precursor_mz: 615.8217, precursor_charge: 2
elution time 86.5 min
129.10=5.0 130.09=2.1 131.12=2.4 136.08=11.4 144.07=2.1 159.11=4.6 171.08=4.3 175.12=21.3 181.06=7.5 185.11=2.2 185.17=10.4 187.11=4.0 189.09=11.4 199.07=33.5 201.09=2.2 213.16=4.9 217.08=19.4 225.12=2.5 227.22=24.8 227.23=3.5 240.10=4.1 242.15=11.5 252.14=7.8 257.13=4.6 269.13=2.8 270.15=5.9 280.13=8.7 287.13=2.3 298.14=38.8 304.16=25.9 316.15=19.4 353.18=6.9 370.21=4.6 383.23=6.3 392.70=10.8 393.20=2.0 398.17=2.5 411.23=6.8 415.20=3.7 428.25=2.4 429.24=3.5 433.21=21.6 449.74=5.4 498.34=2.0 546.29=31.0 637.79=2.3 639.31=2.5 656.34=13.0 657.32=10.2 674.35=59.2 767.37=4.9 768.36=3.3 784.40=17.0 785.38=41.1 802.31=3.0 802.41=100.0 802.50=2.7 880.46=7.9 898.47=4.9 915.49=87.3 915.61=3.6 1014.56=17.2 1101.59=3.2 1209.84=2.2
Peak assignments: y1 +R 175.12; y2 +E 304.16; y3 +E 433.21; y4 +L 546.29; y5 +Q 674.35; y6 +Q 802.41; y7 +L 915.49; y8 +V 1014.56; y9 +S 1101.59; b2 +ES 217.08; b3 +V 316.15; b4 +L 429.24; y2-NH3 287.13; y3-H2O 415.20; y5-H2O 656.34; y5-NH3 657.32; y6-H2O 784.40; y6-NH3 785.38; y6-H2O++ 392.70; y6-NH3++ 393.20; y7-NH3 898.47; y7-NH3++ 449.74; b2-H2O 199.07; b3-H2O 298.14; b4-H2O 411.23; a2 189.09; int(SV-CO) 159.11; int(VL-CO) 185.17; int(SV) 187.11; int(VL) 213.16; int(LQ) 242.15; int(QQ) 257.13; int(LQQ) 370.21; int(SVLQ) 428.25
Suggested sequence: ESVLQQLEER (99%)
Mods: none
Chemical formula: C51H87N15O20
Calculated monoisotopic mass: 1229.6252 Da
Precursor mass error: +3.0 ppm
Matched intensity: 81%
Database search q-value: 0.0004
Source protein: Myosin-9a isoform X1 (myh9a, A0A8M2BD16)
Position in protein: 1399-1408
Species: Danio rerio
Measured neutral mass: 1229.629 Da

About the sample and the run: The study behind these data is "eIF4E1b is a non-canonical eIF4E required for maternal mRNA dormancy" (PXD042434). The sample was prepared from Danio rerio. Enzyme used for proteolysis: trypsin. Note that fragmentation was by HCD.